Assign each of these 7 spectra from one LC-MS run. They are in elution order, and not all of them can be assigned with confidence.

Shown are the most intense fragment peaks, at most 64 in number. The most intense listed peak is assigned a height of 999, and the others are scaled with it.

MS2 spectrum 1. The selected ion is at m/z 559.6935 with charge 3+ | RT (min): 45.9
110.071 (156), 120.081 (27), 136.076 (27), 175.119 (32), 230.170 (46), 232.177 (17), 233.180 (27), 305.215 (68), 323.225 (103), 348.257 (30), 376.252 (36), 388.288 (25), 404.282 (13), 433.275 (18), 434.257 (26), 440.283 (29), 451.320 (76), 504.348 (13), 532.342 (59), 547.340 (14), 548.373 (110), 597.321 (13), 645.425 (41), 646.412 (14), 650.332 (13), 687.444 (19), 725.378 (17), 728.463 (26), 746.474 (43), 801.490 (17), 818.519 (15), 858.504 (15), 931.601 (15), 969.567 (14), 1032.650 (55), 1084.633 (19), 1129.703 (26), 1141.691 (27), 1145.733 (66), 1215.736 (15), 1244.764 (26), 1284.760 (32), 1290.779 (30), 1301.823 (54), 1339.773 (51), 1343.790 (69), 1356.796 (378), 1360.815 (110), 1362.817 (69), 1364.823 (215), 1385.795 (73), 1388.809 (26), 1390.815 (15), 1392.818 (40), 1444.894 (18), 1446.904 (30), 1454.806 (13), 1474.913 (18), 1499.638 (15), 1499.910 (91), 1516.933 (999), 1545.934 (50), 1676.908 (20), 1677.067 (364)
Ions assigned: y1 (451.320) | y2 (548.373) | y4 (818.519) | y5 (931.601) | y6 (1032.650) | y7 (1145.733) | y9 (1301.823) | b1 (376.252) | b2 (433.275) | b3 (532.342) | b4 (645.425) | b5 (746.474) | b8 (1129.703) | y3-NH3 (687.444) | y4-NH3 (801.490) | b5-H2O (728.463) | a1 (348.257) | a3 (504.348) | precursor (1677.067) | cleaved tag (305.215)
Proposed peptide: [TMTpro]-AGVITLNRPK[TMTpro] (almost certain, 99%)
Mods: a TMTpro tag on the N-terminus and a TMTpro tag on K10 | Monoisotopic mass: 1676.0594 Da | Protein match: 3-hydroxyisobutyryl-CoA hydrolase, mitochondrial (Hibch, Q5XIE6)

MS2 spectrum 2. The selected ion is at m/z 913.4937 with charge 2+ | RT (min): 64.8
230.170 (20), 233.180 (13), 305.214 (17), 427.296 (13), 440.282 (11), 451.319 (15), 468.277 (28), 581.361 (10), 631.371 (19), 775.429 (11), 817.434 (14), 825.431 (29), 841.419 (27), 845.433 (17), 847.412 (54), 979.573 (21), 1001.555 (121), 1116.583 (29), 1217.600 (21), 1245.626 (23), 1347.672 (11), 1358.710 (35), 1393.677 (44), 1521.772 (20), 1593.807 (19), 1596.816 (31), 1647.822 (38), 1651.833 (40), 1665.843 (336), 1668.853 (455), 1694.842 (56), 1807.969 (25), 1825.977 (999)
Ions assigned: y1 (451.319) | y5 (817.434) | y7 (1001.555) | y8 (1116.583) | y9 (1245.626) | y10 (1358.710) | b1 (468.277) | b2 (581.361) | b4 (825.431) | b8 (1217.600) | a1 (440.282) | precursor (1825.977) | cleaved tag (305.214)
Proposed peptide: [TMTpro]-YIEDAIGESAK[TMTpro] with a sodium ion in place of a proton (+21.982 Da) (unlocalised) (about even, 40%) / anything else (about even, 60%)

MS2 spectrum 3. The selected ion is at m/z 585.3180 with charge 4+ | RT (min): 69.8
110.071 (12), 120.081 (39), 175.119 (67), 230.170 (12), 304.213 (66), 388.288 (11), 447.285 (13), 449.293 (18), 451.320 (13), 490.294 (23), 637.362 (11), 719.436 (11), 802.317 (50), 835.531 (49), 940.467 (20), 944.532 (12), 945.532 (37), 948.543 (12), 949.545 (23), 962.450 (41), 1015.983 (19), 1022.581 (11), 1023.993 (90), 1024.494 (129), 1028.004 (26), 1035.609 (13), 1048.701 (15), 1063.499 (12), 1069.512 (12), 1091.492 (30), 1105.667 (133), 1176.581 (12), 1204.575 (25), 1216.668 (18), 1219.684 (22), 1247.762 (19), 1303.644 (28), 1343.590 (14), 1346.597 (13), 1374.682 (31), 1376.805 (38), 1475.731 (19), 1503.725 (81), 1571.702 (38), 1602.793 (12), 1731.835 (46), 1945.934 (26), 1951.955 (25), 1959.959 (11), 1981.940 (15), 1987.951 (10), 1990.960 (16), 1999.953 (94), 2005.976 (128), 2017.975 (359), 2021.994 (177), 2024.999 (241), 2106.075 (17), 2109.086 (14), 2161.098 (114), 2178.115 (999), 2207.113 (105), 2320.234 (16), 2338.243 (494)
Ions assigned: y1 (175.119) | y2^2+ (304.213) | y4 (835.531) | y6 (1035.609) | y8 (1247.762) | y9 (1376.805) | b2 (490.294) | b3 (637.362) | b6 (962.450) | b7 (1091.492) | b8 (1204.575) | b9 (1303.644) | b10 (1374.682) | b11 (1503.725) | b12 (1602.793) | b13 (1731.835) | y3-NH3 (719.436) | a7 (1063.499) | a8 (1176.581) | a11 (1475.731) | precursor (2338.243) | F immonium (120.081)
Proposed peptide: [TMTpro]-GQFSTDELVAEVEK[TMTpro]R with a sodium ion in place of a proton (+21.982 Da) (unlocalised) (about even, 40%) / anything else (about even, 60%)

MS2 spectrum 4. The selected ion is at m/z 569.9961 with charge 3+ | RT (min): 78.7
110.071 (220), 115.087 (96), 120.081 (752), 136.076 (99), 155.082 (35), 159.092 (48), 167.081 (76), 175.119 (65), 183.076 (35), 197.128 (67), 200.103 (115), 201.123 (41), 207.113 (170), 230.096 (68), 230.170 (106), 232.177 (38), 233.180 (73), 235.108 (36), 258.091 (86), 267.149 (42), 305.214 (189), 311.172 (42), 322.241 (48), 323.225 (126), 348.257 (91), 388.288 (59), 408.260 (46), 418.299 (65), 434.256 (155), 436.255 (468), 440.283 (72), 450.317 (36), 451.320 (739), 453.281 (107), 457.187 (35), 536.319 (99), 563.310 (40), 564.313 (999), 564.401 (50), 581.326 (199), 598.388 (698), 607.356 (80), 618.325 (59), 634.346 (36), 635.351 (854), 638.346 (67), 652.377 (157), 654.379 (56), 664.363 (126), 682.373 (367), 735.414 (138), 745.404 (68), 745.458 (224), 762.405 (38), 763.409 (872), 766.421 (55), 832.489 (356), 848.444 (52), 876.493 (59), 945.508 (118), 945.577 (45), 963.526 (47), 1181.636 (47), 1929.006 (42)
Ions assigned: y1 (451.320) | y2 (598.388) | y3 (745.458) | y4 (832.489) | y5 (945.577) | b1 (436.255) | b2 (564.313) | b3 (635.351) | b4 (763.409) | b5 (876.493) | b6 (963.526) | b3-NH3 (618.325) | b4-H2O (745.404) | b6-H2O (945.508) | a1 (408.260) | a2 (536.319) | a3 (607.356) | a4 (735.414) | internal QA (200.103) | internal IS (201.123) | internal SF-CO (207.113) | internal SF (235.108) | F immonium (120.081) | cleaved tag (305.214)
Proposed peptide: [TMTpro]-MQAQISFFK[TMTpro] (almost certain, 99%)
Mods: a TMTpro tag on the N-terminus and a TMTpro tag on K9 | Monoisotopic mass: 1706.9675 Da | Protein match: Adaptor protein, phosphotyrosine interacting with PH domain and leucine zipper 1 (Appl1, A0ABK0M7T7)

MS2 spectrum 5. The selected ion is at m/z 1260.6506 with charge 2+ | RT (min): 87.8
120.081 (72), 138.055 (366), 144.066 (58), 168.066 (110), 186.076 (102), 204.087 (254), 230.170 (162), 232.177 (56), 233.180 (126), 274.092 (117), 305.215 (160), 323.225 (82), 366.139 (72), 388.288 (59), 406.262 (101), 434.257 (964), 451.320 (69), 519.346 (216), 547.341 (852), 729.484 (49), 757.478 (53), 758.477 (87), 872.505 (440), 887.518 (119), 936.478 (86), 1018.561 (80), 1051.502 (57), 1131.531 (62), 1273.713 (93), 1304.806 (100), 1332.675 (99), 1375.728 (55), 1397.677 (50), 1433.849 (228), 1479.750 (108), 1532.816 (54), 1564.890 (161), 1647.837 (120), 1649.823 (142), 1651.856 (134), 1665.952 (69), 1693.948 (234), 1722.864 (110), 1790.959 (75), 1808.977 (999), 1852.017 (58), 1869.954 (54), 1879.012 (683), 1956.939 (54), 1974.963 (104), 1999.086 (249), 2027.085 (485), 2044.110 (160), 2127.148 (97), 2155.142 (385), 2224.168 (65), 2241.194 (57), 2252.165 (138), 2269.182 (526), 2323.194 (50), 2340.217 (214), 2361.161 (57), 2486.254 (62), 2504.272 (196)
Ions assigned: b1 (434.257) | b2 (547.341) | b4 (757.478) | b5 (872.505) | b6 (1304.806) | b7 (1433.849) | b8 (1564.890) | b11 (1879.012) | y14-NH3 (1956.939) | b10-NH3 (1790.959) | a1 (406.262) | a2 (519.346) | a4 (729.484) | internal PLDK[TMTpro] (758.477) | internal PLDK[TMTpro]E (887.518) | internal PLDK[TMTpro]EM (1018.561) | F immonium (120.081) | cleaved tag (305.215)
Proposed peptide: [TMTpro]-EIPLDK[TMTpro]EMQDAFQNAY (almost certain, 99%)
Mods: a TMTpro tag on the N-terminus and a TMTpro tag on K6 | Monoisotopic mass: 2519.2863 Da | Protein match: Sodium/potassium-transporting ATPase subunit alpha-2 (Atp1a2, P06686)

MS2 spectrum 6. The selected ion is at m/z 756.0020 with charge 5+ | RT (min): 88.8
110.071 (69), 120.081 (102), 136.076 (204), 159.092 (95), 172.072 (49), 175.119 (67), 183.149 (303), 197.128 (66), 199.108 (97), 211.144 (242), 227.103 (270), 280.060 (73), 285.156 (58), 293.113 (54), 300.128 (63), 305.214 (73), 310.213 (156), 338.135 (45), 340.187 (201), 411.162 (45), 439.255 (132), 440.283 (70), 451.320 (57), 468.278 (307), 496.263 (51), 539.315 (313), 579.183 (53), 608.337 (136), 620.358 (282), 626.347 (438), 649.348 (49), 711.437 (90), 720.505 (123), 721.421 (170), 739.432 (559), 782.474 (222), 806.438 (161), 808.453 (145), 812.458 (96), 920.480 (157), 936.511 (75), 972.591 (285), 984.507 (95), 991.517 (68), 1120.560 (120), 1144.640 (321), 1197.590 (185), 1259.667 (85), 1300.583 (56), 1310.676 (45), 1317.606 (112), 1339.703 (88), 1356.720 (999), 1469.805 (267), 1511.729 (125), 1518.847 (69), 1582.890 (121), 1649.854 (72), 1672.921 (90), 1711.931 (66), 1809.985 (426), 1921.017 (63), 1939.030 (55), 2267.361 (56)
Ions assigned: y1 (175.119) | y3 (720.505) | y5 (972.591) | y7 (1144.640) | y8 (1259.667) | y9 (1356.720) | y10 (1469.805) | y11 (1582.890) | y12 (1711.931) | b1 (468.278) | b2 (539.315) | b3 (626.347) | b4 (739.432) | b9 (1317.606) | y9-NH3 (1339.703) | b3-H2O (608.337) | b4-H2O (721.421) | b9-NH3 (1300.583) | a1 (440.283) | a4 (711.437) | internal NG (172.072) | internal PI-CO (183.149) | internal VP (197.128) | internal EP-CO (199.108) | internal PI (211.144) | internal EP (227.103) | internal C[Trioxidation]Q (280.060) | internal NGI (285.156) | internal QNG (300.128) | internal IVP (310.213) | internal PEI (340.187) | internal PIVE (439.255) | H immonium (110.071) | Y immonium (136.076) | cleaved tag (305.214)
Proposed peptide: [TMTpro]-YASIC[Trioxidation]QQNGIVPIVEPEILPDGDHDLK[TMTpro]R (highly likely, 85%) / anything else (less likely, 15%)
Mods: a TMTpro tag on the N-terminus, trioxidation on C5 and a TMTpro tag on K27 | Monoisotopic mass: 3774.9748 Da

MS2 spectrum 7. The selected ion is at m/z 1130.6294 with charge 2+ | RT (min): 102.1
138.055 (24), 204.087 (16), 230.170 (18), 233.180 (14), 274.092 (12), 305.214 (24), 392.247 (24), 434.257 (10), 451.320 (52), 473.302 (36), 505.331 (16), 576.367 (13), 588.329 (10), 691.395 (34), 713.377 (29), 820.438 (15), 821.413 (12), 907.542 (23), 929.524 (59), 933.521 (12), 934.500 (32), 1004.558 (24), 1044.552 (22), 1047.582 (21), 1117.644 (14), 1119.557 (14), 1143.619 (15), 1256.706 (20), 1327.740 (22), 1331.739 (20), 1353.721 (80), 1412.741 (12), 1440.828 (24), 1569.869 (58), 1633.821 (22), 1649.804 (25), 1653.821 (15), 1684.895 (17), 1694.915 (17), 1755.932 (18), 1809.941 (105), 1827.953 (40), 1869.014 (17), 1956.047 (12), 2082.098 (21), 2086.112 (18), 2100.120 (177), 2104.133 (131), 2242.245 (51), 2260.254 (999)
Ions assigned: y1 (451.320) | y5 (907.542) | y6 (1044.552) | y7 (1143.619) | y8 (1256.706) | y9 (1327.740) | y10 (1440.828) | y11 (1569.869) | y12 (1684.895) | y13 (1755.932) | y14 (1869.014) | b1 (392.247) | b2 (505.331) | b3 (576.367) | b4 (691.395) | b5 (820.438) | b6 (933.521) | b7 (1004.558) | b8 (1117.644) | b10 (1353.721) | b13 (1694.915) | b14 (1809.941) | precursor (2260.254) | cleaved tag (305.214)
Proposed peptide: [TMTpro]-SLADELALVDVLEDK[TMTpro] and a sodium ion in place of a proton (+21.982 Da), position not fixed by the fragments (highly likely, 90%)
Protein match: L-lactate dehydrogenase B chain (Ldhb, P42123)

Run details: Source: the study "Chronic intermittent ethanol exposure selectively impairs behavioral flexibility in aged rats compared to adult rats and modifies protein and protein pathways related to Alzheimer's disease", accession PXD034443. Organism: Rattus norvegicus. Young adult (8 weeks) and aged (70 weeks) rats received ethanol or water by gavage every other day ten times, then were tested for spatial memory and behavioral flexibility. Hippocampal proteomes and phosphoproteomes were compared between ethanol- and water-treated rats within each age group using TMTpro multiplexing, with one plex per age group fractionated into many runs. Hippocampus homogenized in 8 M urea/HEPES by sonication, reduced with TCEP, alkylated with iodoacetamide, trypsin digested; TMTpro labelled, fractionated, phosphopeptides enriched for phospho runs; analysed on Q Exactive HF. Sample details: material: hippocampus; time: aged (70 weeks old at start); tmt mix: ethanol gavage and water gavage rats; fraction: 20. The digest was prepared with trypsin. MS/MS acquired on Q Exactive HF.